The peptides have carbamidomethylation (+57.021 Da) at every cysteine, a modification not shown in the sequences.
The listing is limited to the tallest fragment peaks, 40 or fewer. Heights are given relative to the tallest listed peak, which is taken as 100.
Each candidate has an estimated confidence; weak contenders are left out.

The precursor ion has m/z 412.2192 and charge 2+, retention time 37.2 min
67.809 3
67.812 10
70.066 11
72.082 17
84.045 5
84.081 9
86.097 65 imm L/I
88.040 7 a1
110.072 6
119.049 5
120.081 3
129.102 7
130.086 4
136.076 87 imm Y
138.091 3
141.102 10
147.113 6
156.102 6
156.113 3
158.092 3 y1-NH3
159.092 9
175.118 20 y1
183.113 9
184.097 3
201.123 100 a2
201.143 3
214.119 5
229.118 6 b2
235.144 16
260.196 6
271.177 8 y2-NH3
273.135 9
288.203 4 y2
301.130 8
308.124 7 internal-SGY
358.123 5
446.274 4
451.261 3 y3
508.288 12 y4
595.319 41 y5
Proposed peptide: DLSGYIR
Reliability: about even
Next best: IDSYGIR, less likely
The evidence is split between these peptides.
Neutral mass: 822.424 Da

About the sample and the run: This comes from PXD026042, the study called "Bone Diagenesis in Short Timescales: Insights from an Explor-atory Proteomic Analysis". Species sampled: Rattus rattus. The sample: material: limb bone; extract: acid-insoluble guanidine hydrochloride extract. Protease used: trypsin. The measurements were made on Q Exactive HF.